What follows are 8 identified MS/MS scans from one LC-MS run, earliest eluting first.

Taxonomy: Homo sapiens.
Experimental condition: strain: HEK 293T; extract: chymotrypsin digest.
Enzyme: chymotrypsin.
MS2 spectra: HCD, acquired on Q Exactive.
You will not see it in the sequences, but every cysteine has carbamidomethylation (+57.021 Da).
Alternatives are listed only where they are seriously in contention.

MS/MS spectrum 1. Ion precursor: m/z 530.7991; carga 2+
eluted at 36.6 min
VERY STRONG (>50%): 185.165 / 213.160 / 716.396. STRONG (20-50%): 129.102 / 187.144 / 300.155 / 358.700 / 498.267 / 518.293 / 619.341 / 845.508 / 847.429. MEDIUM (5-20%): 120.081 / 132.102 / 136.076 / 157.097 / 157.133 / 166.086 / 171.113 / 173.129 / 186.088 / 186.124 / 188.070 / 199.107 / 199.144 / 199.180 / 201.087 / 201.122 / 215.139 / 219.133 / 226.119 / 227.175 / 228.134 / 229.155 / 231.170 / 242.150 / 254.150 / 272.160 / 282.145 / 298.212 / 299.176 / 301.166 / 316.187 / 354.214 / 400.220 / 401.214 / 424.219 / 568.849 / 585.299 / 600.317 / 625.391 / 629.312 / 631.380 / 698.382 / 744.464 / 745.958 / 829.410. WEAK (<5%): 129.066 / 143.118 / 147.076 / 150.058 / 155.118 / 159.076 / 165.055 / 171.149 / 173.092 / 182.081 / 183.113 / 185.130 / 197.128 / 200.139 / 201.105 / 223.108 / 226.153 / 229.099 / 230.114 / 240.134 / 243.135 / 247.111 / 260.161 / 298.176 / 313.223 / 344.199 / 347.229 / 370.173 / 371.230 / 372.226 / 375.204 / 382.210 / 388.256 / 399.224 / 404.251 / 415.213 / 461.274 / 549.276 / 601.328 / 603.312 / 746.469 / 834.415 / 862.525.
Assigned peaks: 132.102 is y1, 219.133 is y2, 347.229 is y3, 404.251 is y4, 461.274 is y5, 518.293 is y6, 619.341 is y7, 716.396 is y8, 358.700 is y8(2+), 847.429 is y9, 424.219 is y9(2+), 213.160 is b2, 344.199 is b3, 201.122 is y2-H2O, 601.328 is y7-H2O, 301.166 is y7-H2O(2+), 698.382 is y8-H2O, 415.213 is y9-H2O(2+), 185.165 is a2, 159.076 is int. TG, 171.113 is int. PT-CO, 186.124 is int. GK, 199.107 is int. PT, 201.105 is int. MP-CO, 229.099 is int. MP, 370.173 is int. PTGGG, 498.267 is int. PTGGGK
Leading candidate: LVMPTGGGKSL picked at isotope +1
Confidence: confident, 99%
Bond coverage: 9 of 10
Source protein: ATP-dependent DNA helicase Q1 (RECQL, P46063)
Taxon: Homo sapiens

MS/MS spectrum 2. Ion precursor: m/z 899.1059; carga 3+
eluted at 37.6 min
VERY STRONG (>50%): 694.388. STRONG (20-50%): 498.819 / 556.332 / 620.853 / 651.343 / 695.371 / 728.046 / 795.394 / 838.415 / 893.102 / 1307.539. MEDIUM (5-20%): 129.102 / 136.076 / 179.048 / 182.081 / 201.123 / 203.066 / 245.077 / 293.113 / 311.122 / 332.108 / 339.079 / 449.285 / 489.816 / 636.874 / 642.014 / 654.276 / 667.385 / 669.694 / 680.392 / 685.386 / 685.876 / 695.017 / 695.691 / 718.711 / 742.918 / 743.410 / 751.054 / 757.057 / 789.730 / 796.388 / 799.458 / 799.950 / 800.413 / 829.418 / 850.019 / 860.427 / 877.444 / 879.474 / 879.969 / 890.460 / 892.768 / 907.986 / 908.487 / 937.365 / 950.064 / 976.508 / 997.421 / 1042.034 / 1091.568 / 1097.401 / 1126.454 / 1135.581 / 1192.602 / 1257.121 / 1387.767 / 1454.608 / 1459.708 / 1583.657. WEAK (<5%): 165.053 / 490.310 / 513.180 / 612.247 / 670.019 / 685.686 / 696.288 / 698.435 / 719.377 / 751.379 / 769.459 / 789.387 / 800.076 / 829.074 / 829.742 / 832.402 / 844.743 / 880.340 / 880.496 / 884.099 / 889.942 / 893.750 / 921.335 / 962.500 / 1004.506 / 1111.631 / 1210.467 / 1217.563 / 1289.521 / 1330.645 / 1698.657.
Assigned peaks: 182.081 is y1, 311.122 is y2, 513.180 is y4, 612.247 is y5, 880.340 is y7, 937.365 is y8, 1097.401 is y9, 1210.467 is y10, 1307.539 is y11, 654.276 is y11(2+), 1454.608 is y12, 1583.657 is y13, 1698.657 is y14, 860.427 is y22(3+), 698.435 is b6, 769.459 is b7, 449.285 is b8(2+), 498.819 is b9(2+), 556.332 is b10(2+), 620.853 is b11(2+), 1387.767 is b12, 694.388 is b12(2+), 742.918 is b13(2+), 799.458 is b14(2+), 879.474 is b15(2+), 907.986 is b16(2+), 976.508 is b17(2+), 1042.034 is b18(2+), 1091.568 is b19(2+), 1192.602 is b21(2+), 1257.121 is b22(2+), 293.113 is y2-H2O, 1289.521 is y11-H2O, 489.816 is b9-H2O(2+), 490.310 is b9-NH3(2+), 685.386 is b12-H2O(2+), 685.876 is b12-NH3(2+), 201.123 is a2, 892.768 is parent-H2O(3+), 893.102 is parent-NH3(3+), 203.066 is int. SD, 245.077 is int. DE, 332.108 is int. SDE, 136.076 is immonium Y, 879.969 is b15(2+) M+1, 908.487 is b16(2+) M+1
Leading candidate: DLGRKKAKVDEFPLCGHMVSDEY picked at isotope +1
Confidence: confident, 99%
Bond coverage: 17 of 22
Source protein: Large ribosomal subunit protein uL16 (RPL10, P27635)
Taxon: Homo sapiens

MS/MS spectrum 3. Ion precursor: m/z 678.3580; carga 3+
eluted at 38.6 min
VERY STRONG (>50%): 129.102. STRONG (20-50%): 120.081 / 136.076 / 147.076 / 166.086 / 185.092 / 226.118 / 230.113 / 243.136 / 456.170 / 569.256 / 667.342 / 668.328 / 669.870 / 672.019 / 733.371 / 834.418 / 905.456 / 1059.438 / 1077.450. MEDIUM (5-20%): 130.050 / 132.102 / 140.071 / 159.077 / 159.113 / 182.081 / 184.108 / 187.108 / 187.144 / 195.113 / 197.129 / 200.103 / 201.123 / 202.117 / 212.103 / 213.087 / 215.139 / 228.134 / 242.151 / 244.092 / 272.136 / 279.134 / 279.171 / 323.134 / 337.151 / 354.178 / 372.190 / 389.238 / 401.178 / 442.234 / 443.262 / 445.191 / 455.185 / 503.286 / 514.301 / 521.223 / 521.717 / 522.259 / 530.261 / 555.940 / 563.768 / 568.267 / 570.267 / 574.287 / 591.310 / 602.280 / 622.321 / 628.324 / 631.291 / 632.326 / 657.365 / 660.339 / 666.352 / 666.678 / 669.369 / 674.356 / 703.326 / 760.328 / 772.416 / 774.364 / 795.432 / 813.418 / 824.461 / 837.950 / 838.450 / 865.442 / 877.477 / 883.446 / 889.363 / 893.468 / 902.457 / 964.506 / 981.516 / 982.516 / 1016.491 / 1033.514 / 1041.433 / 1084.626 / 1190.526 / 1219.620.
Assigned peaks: 132.102 is y1, 389.238 is y3, 503.286 is y4, 632.326 is y5, 733.371 is y6, 834.418 is y7, 905.456 is y8, 1033.514 is y9, 1219.620 is y11, 674.356 is y12(2+), 837.950 is y15(2+), 230.113 is b2, 243.136 is y2-H2O, 1016.491 is y9-NH3, 893.468 is y16-NH3(2+), 212.103 is b2-H2O, 213.087 is b2-NH3, 455.185 is b4-H2O, 456.170 is b4-NH3, 568.267 is b5-H2O, 569.256 is b5-NH3, 667.342 is b6-H2O, 668.328 is b6-NH3, 795.432 is b7-H2O, 883.446 is b8-NH3, 442.234 is b8-NH3(2+), 982.516 is b9-NH3, 591.310 is b11-NH3(2+), 813.418 is b15-H2O(2+), 202.117 is a2, 672.019 is parent-H2O(3+), 354.178 is int. ENK-H2O, 372.190 is int. ENK, 443.262 is int. KSVQ, 838.450 is y15(2+) M+1
Leading candidate: QTQDLVKSVQATTENKEL picked at isotope +1
Confidence: confident, 99%
Bond coverage: 12 of 17
Source protein: Delta(3,5)-Delta(2,4)-dienoyl-CoA isomerase, mitochondrial (ECH1, Q13011)
Taxon: Homo sapiens

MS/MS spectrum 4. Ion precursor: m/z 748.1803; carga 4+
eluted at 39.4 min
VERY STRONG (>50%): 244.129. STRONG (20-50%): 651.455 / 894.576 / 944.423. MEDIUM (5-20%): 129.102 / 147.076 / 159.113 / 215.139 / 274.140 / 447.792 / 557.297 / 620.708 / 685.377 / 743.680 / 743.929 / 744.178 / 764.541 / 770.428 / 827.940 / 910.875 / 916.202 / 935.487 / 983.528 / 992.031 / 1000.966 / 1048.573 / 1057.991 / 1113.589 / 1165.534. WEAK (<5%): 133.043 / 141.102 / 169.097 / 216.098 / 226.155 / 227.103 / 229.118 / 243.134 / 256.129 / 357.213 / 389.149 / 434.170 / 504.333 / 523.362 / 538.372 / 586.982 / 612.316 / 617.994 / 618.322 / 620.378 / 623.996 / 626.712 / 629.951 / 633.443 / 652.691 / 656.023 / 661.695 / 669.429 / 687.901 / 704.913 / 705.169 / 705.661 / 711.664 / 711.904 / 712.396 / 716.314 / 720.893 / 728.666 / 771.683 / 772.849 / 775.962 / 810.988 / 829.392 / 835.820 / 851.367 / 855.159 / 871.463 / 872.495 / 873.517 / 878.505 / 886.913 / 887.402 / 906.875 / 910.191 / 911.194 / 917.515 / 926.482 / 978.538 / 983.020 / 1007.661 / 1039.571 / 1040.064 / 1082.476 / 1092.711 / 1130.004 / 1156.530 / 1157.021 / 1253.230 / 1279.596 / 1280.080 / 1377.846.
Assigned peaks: 147.076 is y1, 244.129 is y2, 357.213 is y3, 669.429 is y6, 894.576 is y8, 447.792 is y8(2+), 1007.661 is y9, 504.333 is y9(2+), 810.988 is y15(2+), 243.134 is b2, 1113.589 is b9, 557.297 is b9(2+), 685.377 is b11(2+), 720.893 is b12(2+), 770.428 is b13(2+), 827.940 is b14(2+), 871.463 is b15(2+), 935.487 is b16(2+), 623.996 is b16(3+), 992.031 is b17(2+), 661.695 is b17(3+), 1048.573 is b18(2+), 878.505 is b23(3+), 916.202 is b24(3+), 227.103 is y2-NH3, 612.316 is b10-H2O(2+), 926.482 is b16-H2O(2+), 983.020 is b17-H2O(2+), 1039.571 is b18-H2O(2+), 1040.064 is b18-NH3(2+), 215.139 is a2, 743.680 is parent-H2O(4+), 743.929 is parent-NH3(4+), 216.098 is int. SQ, 226.155 is int. PK, 229.118 is int. ID, 538.372 is int. PKIKA, 651.455 is int. PKIKAI, 744.178 is parent-NH3(4+) M+1, 983.528 is b17-H2O(2+) M+1
Leading candidate: EITEQRKIDQKAVDSQILPKIKAIPQ
Confidence: confident, 99%
Precursor error: -1.7 ppm
Bond coverage: 14 of 25
Source protein: Large ribosomal subunit protein eL6 (RPL6, Q02878)
Taxon: Homo sapiens
Specificity: one end was not made by the enzyme

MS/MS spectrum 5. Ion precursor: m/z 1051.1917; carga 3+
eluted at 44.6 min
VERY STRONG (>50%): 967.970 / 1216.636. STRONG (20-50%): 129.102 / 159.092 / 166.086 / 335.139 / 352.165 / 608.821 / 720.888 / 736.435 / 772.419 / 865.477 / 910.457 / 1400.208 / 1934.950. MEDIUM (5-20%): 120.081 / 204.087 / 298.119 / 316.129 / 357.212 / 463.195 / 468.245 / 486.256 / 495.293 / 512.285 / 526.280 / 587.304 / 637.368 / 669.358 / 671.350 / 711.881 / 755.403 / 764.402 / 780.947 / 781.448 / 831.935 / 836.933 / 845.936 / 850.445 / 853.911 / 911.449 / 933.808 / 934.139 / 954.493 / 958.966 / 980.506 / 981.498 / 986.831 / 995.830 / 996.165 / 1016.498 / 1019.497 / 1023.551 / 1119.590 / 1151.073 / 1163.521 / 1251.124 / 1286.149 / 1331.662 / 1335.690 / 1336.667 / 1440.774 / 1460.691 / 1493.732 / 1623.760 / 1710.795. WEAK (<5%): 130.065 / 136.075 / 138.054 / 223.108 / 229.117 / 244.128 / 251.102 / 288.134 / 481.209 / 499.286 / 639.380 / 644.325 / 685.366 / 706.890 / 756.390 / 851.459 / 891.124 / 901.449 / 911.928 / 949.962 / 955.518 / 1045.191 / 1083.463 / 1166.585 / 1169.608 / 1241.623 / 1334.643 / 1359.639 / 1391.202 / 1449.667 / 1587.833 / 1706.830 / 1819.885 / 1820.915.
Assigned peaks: 166.086 is y1, 352.165 is y2, 481.209 is y3, 850.445 is y7, 1119.590 is y10, 1216.636 is y11, 608.821 is y11(2+), 1331.662 is y12, 1460.691 is y13, 1623.760 is y14, 1710.795 is y15, 229.117 is b2, 357.212 is b3, 486.256 is b4, 587.304 is b5, 644.325 is b6, 772.419 is b7, 499.286 is b9(2+), 1169.608 is b11, 671.350 is b13(2+), 1440.774 is b14, 720.888 is b14(2+), 764.402 is b15(2+), 845.936 is b16(2+), 910.457 is b17(2+), 1934.950 is b18, 967.970 is b18(2+), 1016.498 is b19(2+), 1151.073 is b22(2+), 1286.149 is b25(2+), 1335.690 is b26(2+), 1400.208 is b27(2+), 463.195 is y3-H2O, 468.245 is b4-H2O, 851.459 is b8-H2O, 711.881 is b14-H2O(2+), 836.933 is b16-H2O(2+), 901.449 is b17-H2O(2+), 958.966 is b18-H2O(2+), 1241.623 is b24-H2O(2+), 1391.202 is b27-H2O(2+), 1045.191 is parent-NH3(3+), 223.108 is int. SY-CO, 244.128 is int. DK, 251.102 is int. SY, 288.134 is int. EW-CO, 298.119 is int. EW-H2O, 316.129 is int. EW, 495.293 is int. PPTAK, 120.081 is immonium F, 136.075 is immonium Y, 159.092 is immonium W
Leading candidate: LDKETGKPKGDATVSYEDPPTAKAAVEWF picked at isotope +1
Confidence: confident, 99%
Bond coverage: 20 of 28
Source protein: RNA-binding protein EWS (EWSR1, Q01844)
Taxon: Homo sapiens

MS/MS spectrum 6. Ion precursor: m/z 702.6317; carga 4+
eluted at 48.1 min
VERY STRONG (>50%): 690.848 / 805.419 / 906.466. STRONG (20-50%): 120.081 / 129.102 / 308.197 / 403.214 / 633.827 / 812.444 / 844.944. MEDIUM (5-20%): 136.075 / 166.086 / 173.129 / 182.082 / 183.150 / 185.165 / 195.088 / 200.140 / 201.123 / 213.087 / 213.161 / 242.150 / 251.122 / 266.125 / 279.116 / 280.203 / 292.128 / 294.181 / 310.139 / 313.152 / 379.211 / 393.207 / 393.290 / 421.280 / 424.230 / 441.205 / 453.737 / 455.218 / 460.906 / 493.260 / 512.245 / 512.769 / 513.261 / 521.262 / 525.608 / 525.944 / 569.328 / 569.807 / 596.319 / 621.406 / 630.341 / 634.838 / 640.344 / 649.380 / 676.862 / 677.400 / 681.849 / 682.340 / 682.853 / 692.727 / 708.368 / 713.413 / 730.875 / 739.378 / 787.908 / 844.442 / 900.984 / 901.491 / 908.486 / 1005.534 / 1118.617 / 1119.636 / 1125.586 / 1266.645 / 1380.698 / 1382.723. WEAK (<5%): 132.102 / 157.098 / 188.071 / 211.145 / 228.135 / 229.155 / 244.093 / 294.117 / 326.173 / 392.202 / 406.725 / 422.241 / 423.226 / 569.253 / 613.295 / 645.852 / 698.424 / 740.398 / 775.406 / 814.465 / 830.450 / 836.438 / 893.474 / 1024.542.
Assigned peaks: 166.086 is y1, 294.181 is y2, 708.368 is y6, 805.419 is y7, 403.214 is y7(2+), 906.466 is y8, 453.737 is y8(2+), 1005.534 is y9, 1118.617 is y10, 713.413 is y13(2+), 195.088 is b2, 266.125 is b3, 379.211 is b4, 649.380 is b7, 812.444 is b8, 406.725 is b8(2+), 512.769 is b10(2+), 1266.645 is b12, 633.827 is b12(2+), 1380.698 is b13, 690.848 is b13(2+), 460.906 is b13(3+), 739.378 is b14(2+), 493.260 is b14(3+), 787.908 is b15(2+), 525.608 is b15(3+), 844.442 is b16(2+), 900.984 is b17(2+), 681.849 is b13-H2O(2+), 682.340 is b13-NH3(2+), 730.875 is b14-NH3(2+), 173.129 is int. VT-CO, 183.150 is int. PL-CO, 185.165 is int. LV-CO, 200.140 is int. KA, 201.123 is int. VT, 211.145 is int. PL, 213.087 is int. PD, 213.161 is int. LV, 244.093 is int. EN, 308.197 is int. PPL, 313.152 is int. PSQ, 326.173 is int. PDL, 421.280 is int. PPLL, 422.241 is int. NPPL, 512.245 is int. PSQQA, 569.253 is int. PDLEN, 640.344 is int. PSQQAK, 120.081 is immonium F, 136.075 is immonium Y, 525.944 is b15(3+) M+1, 844.944 is b16(2+) M+1, 901.491 is b17(2+) M+1
Leading candidate: GHAIKAAYPDLENPPLLVTPSQQAKF picked at isotope +2
Confidence: confident, 99%
Bond coverage: 17 of 25
Source protein: Arginine--tRNA ligase, cytoplasmic (RARS1, P54136)
Taxon: Homo sapiens

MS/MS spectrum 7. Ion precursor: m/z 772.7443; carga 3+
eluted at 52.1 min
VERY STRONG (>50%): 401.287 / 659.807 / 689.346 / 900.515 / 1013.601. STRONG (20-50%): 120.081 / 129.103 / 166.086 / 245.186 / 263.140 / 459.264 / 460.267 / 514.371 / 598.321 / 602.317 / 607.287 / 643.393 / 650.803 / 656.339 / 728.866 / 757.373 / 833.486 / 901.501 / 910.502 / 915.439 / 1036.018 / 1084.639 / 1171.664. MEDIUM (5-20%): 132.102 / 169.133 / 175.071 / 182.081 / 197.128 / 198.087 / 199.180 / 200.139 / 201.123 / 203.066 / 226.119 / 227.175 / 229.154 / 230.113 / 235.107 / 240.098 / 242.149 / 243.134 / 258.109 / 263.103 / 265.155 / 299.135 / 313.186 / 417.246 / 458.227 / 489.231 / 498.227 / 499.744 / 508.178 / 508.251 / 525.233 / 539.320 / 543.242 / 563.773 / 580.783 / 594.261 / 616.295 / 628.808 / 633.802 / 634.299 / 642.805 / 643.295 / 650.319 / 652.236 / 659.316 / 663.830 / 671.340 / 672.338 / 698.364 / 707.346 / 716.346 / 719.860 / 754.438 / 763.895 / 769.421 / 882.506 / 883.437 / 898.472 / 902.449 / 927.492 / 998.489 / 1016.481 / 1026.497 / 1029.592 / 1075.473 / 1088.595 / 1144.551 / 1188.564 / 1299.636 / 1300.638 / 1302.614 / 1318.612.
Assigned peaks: 132.102 is y1, 245.186 is y2, 401.287 is y3, 514.371 is y4, 900.515 is y7, 1013.601 is y8, 1084.639 is y9, 1171.664 is y10, 203.066 is b2, 489.231 is b5, 602.317 is b6, 689.346 is b7, 915.439 is b9, 458.227 is b9(2+), 1016.481 is b10, 1144.551 is b11, 616.295 is b12(2+), 1302.614 is b13, 1036.018 is b19(2+), 227.175 is y2-H2O, 754.438 is y6-NH3, 882.506 is y7-H2O, 671.340 is b7-H2O, 998.489 is b10-H2O, 499.744 is b10-H2O(2+), 563.773 is b11-H2O(2+), 607.287 is b12-H2O(2+), 642.805 is b13-H2O(2+), 643.295 is b13-NH3(2+), 175.071 is a2, 543.242 is int. PETQS, 672.338 is b7-H2O M+1
Leading candidate: SDTGKLSPETQSAIEQEIRIL picked at isotope +1
Confidence: confident, 99%
Bond coverage: 14 of 20
Source protein: ATP-dependent zinc metalloprotease YME1L1 (YME1L1, Q96TA2)
Taxon: Homo sapiens

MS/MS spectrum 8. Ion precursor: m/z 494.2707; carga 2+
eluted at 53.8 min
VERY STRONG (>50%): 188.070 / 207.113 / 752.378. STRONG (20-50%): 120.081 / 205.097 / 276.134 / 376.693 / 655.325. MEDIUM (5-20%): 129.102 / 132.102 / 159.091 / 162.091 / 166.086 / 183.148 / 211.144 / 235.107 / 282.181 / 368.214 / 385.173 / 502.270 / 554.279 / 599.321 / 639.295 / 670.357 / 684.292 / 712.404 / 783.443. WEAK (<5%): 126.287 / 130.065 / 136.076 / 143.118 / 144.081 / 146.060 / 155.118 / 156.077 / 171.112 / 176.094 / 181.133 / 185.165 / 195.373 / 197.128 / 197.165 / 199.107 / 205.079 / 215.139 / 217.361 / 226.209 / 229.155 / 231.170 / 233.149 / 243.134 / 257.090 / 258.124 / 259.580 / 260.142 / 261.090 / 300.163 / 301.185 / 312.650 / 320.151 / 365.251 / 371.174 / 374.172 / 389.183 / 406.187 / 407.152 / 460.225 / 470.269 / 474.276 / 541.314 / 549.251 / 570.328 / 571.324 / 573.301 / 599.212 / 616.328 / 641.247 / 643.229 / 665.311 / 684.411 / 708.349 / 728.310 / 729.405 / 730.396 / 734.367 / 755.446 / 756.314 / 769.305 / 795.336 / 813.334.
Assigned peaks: 205.097 is y1, 276.134 is y2, 260.142 is b2, 389.183 is b3, 502.270 is b4, 599.321 is b5, 300.163 is b5(2+), 712.404 is b6, 783.443 is b7, 258.124 is y2-H2O, 371.174 is b3-H2O, 474.276 is a4, 571.324 is a5, 684.411 is a6, 755.446 is a7, 159.091 is immonium W
Leading candidate: KMEIPIAW
Confidence: confident, 99%
Precursor error: +0.9 ppm
Bond coverage: 6 of 7
Source protein: Serine/threonine-protein kinase SMG1 (SMG1, Q96Q15)
Taxon: Homo sapiens
Specificity: one end was not made by the enzyme